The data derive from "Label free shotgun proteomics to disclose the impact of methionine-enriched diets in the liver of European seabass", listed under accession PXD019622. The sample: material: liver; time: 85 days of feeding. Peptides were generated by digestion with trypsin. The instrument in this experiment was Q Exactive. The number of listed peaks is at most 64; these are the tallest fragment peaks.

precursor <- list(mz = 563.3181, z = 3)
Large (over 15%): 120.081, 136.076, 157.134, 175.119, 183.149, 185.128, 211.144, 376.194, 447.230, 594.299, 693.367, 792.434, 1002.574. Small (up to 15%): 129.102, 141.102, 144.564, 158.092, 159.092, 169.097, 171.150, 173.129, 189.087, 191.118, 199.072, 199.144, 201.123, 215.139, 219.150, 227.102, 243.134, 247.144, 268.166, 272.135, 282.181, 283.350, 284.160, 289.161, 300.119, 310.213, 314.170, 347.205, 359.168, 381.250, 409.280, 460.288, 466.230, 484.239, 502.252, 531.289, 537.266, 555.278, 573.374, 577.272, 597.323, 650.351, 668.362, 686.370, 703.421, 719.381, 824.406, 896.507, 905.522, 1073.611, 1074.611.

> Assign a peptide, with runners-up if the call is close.
ALESTIAPIVVFASNR
Estimated confidence: secure, 99%

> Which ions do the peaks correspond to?
594.299 (y5), 157.134 (a2), 693.367 (y6), 447.230 (y4), 120.081 (imm(F)), 792.434 (y7), 175.119 (y1), 1002.574 (y9), 185.128 (b2), 376.194 (y3), 211.144 (internal-PI), 183.149 (internal-PI-28), 310.213 (internal-PIV), 484.239 (b5-18), 597.323 (b6-18), 219.150 (internal-VF-28), 668.362 (b7-18), 314.170 (b3), 905.522 (y8), 686.370 (b7), 243.134 (internal-LE), 247.144 (internal-VF), 215.139 (internal-TI), 272.135 (y2-17), 1074.611 (y10 M+1), 896.507 (b9), 381.250 (internal-APIV), 1073.611 (y10), 577.272 (y5-17), 171.150 (internal-VV-28), 289.161 (y2), 169.097 (internal-AP), 282.181 (internal-IAP), 502.252 (b5), 359.168 (y3-17), 141.102 (internal-AP-28), 158.092 (y1-17), 199.144 (internal-VV), 409.280 (internal-PIVV), 189.087 (internal-ST)

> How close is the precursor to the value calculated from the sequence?
We calculate m/z 563.3174, so the error is +1.2 ppm.

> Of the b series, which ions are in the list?
b2, b3, b5, b7 and b9.